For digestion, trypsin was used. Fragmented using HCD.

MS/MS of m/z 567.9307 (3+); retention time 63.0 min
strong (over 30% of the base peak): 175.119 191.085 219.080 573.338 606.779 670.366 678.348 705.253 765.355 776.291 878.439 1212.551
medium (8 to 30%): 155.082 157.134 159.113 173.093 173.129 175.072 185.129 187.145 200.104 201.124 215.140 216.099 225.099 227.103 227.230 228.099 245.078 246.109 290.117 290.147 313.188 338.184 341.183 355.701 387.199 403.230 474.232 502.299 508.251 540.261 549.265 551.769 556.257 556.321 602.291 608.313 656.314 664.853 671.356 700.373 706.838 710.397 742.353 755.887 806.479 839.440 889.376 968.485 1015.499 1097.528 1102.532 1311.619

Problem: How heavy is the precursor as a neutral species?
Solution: By the relation M = (m/z − 1.00728) × 3, M is 1700.770 Da.

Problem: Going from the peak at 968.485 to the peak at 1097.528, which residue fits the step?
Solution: The peaks are 129.043 apart, matching glutamate (E) with residue mass 129.043.

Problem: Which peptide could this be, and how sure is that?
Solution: SMATVDEEEHAVLDR
Confidence in the match: near certain, 99%
Alternative assignments: -

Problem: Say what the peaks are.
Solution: [(175.119, "y1"), (290.147, "y2"), (403.230, "y3"), (502.299, "y4"), (573.338, "y5"), (710.397, "y6"), (355.701, "y6^2"), (839.440, "y7"), (968.485, "y8"), (1097.528, "y9"), (549.265, "y9^2"), (1212.551, "y10"), (606.779, "y10^2"), (1311.619, "y11"), (656.314, "y11^2"), (706.838, "y12^2"), (742.353, "y13^2"), (219.080, "b2"), (290.117, "b3"), (540.261, "y9-18^2"), (191.085, "a2")]